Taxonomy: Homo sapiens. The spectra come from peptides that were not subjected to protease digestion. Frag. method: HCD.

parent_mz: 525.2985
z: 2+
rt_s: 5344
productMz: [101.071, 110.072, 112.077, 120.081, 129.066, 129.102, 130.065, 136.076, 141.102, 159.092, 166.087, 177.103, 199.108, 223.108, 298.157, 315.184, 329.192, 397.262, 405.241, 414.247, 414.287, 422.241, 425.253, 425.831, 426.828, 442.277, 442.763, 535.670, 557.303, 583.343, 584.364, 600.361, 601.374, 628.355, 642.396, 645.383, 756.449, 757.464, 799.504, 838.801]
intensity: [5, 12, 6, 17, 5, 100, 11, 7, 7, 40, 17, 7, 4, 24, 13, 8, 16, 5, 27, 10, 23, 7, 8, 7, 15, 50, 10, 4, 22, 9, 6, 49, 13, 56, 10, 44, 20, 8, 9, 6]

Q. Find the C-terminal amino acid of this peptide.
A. F, that is, phenylalanine.

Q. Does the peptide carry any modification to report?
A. None.

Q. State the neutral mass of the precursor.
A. Using (m/z − 1.00728) × 2, the mass is 1048.582 Da.

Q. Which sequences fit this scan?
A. RTALWKAGF
Conf.: high, 99%

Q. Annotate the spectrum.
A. internal-AG-CO 101.071; imm(F) 120.081; internal-AG 129.066; imm(W) 159.092; y1 166.087; y2 223.108; b3 329.192; b7-H2O²⁺ 405.241; b7²⁺ 414.247; y4 422.241; b4-NH3 425.253; b4 442.277; b8²⁺ 442.763; a5 600.361; b5 628.355; b6 756.449

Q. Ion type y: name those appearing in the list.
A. y1, y2 and y4.

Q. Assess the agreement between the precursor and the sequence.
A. That is an error of +0.6 ppm, since the calculated m/z is 525.2982.

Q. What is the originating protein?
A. Brefeldin A-inhibited guanine nucleotide-exchange protein 1 (ARFGEF1, Q9Y6D6), residues 1703 to 1711.